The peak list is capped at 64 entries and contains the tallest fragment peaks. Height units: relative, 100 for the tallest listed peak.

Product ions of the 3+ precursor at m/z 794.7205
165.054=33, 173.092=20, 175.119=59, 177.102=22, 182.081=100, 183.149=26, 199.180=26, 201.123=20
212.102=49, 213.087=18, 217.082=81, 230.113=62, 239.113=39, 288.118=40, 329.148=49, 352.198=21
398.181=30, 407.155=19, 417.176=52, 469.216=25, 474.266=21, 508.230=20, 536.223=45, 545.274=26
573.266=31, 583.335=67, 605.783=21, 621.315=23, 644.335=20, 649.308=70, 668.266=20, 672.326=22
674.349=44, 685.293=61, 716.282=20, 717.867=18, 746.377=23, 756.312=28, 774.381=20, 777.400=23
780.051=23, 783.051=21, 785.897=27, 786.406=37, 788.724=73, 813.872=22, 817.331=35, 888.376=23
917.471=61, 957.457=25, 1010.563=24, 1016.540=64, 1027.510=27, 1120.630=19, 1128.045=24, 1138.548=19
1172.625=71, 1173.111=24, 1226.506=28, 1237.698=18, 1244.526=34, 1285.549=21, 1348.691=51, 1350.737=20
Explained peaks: -
Candidate: no peptide assigned
Observed mass: 2381.140 Da

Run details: Species listed for the study: Homo sapiens and Mus musculus. The proteins were cleaved with trypsin. Analysis was carried out on Q Exactive.